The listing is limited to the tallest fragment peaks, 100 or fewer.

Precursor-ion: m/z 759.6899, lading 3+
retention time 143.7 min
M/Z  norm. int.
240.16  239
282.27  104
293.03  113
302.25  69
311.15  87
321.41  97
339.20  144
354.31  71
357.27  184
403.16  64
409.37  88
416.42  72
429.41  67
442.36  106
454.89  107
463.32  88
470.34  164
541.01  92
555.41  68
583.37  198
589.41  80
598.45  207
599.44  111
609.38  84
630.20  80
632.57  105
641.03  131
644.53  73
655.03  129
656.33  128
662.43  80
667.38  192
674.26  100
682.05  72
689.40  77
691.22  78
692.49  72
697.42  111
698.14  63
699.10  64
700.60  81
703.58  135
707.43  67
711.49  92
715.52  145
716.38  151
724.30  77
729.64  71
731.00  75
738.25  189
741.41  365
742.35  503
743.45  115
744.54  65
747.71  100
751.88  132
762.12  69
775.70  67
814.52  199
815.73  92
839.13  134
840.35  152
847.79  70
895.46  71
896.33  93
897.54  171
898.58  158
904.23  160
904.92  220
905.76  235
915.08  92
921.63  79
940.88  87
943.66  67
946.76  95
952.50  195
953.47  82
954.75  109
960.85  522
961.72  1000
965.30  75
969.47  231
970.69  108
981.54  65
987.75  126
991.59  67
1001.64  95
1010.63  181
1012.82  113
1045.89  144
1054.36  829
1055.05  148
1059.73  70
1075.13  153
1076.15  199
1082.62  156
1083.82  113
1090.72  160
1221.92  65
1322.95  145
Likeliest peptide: GLSVLMLEAQDLAC[Carbamidomethyl]ATSSASSK with a calcium ion in place of two protons (+37.947 Da) (unlocalised)
How sure: 90%
Protein's organism: Escherichia coli; Observed mass: 2276.048 Da
Labelled peaks: 240.16 [b3-H2O or y5²⁺], 357.27 [b4], 442.36 [a5], 470.34 [b5], 583.37 [b6-H2O], 589.41 [b11-H2O²⁺], 598.45 [b11²⁺], 667.38 [y7], 699.10 [y14²⁺], 839.13 [y16²⁺], 895.46 [y17-H2O²⁺], 943.66 [b18²⁺], 952.50 [b9], 953.47 [b9+i], 960.85 [y18²⁺], 969.47 [y10], 1010.63 [y19²⁺], 1054.36 [y20²⁺], 1082.62 [y11], 1083.82 [y11+i]

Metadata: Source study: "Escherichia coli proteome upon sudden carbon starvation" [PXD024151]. Source species: Escherichia coli. The sample: material: cells. Protease for the digest: trypsin. Setup: LTQ Orbitrap Elite, CID. Expect fragment mass errors of up to 0.5 m/z.